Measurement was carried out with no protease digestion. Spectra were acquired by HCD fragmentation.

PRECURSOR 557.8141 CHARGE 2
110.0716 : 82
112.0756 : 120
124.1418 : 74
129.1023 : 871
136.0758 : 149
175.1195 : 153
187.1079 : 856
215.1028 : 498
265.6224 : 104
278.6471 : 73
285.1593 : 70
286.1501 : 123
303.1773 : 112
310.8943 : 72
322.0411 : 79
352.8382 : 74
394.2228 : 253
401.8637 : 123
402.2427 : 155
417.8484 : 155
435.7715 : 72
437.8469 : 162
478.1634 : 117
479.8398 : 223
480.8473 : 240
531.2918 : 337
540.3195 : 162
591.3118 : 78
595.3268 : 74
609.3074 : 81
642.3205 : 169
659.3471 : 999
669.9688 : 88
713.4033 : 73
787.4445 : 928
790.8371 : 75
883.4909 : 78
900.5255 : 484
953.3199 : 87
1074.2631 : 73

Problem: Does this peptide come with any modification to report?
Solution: The answer is no.

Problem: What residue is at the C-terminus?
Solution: Arginine (R)

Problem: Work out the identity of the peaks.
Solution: 175.12 -> y1, 187.11 -> a2, 215.10 -> b2, 286.15 -> y2-NH3, 303.18 -> y2, 394.22 -> y6++, 402.24 -> y3, 531.29 -> y4, 642.32 -> y5-NH3, 659.35 -> y5, 787.44 -> y6, 883.49 -> y7-NH3, 900.53 -> y7

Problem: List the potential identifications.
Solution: DVLKQEVQR
Chance of being right: 99%
Also possible: none